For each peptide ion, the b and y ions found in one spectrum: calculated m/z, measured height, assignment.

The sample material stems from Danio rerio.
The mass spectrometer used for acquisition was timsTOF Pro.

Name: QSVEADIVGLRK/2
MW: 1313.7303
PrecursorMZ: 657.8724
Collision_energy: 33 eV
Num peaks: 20
216.098 20 b2
303.214 6 y2
315.166 42 b3
416.298 18 y3
444.209 8 b4
473.319 100 y4
515.246 23 b5
572.388 36 y5
630.273 44 b6
685.472 95 y6
743.357 11 b7
800.499 75 y7
842.425 13 b8
871.536 89 y8
899.447 16 b9
1000.579 80 y9
1012.531 11 b10
1099.647 20 y10
1168.632 12 b11
1186.679 13 y11

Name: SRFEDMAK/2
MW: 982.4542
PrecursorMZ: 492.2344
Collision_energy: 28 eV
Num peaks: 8
349.190 45 y3
464.217 60 y4
520.251 41 b4
593.260 28 y5
635.278 100 b5
740.328 34 y6
766.319 30 b6
837.356 24 b7

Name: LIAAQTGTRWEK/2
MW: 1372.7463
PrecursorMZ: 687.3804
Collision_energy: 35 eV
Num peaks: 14
276.155 91 y2
298.213 47 b3
369.250 74 b4
462.235 58 y3
497.308 74 b5
598.356 49 b6
618.336 100 y4
719.383 68 y5
776.405 51 y6
877.453 75 y7
912.526 38 b9
1005.511 75 y8
1076.548 55 y9
1147.585 55 y10

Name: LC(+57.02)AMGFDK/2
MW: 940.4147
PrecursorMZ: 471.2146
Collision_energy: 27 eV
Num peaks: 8
262.140 25 y2
274.122 51 b2
345.159 21 b3
409.208 100 y3
466.230 58 y4
597.270 9 y5
668.307 43 y6
828.338 47 y7

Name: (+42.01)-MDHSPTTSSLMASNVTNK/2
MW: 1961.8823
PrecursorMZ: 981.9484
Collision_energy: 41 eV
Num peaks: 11
261.156 16 y2
362.203 100 y3
426.144 14 b3
461.272 45 y4
513.176 74 b4
662.347 59 y6
711.277 67 b6
733.384 69 y7
977.508 33 y9
1252.620 14 y12
1601.693 26 b15

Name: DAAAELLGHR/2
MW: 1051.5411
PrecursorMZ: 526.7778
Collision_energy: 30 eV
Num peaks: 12
258.108 51 b3
312.178 45 y2
329.146 20 b4
369.199 58 y3
458.188 10 b5
482.283 32 y4
571.272 30 b6
595.367 69 y5
724.410 100 y6
795.447 39 y7
866.484 25 y8
878.437 11 b9

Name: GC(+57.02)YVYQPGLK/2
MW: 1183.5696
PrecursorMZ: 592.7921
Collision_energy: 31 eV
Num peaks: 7
218.059 10 b2
381.123 9 b3
414.271 100 y4
542.330 24 y5
705.393 35 y6
804.461 24 y7
967.525 26 y8

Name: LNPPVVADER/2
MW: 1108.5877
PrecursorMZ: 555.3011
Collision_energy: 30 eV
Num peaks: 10
228.134 60 b2
304.162 100 y2
325.187 17 b3
419.188 7 y3
422.240 17 b4
490.226 10 y4
589.294 15 y5
688.362 7 y6
785.415 10 y7
882.468 25 y8

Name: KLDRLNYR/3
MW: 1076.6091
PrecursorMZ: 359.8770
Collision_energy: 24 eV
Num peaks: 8
338.182 8 y2
357.213 2 b3
361.209 8 y5²⁺
418.722 14 y6²⁺
452.225 14 y3
452.256 4 b7²⁺
475.264 100 y7²⁺
565.309 12 y4

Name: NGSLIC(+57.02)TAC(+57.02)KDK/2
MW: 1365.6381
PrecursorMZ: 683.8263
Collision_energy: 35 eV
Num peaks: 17
259.104 82 b3
262.140 40 y2
372.188 100 b4
390.235 39 y3
485.272 34 b5
550.265 44 y4
621.302 80 y5
645.302 9 b6
722.350 53 y6
746.350 26 b7
817.387 43 b8
882.381 83 y7
995.465 82 y8
1105.513 26 b10
1108.549 7 y9
1195.581 9 y10
1252.602 7 y11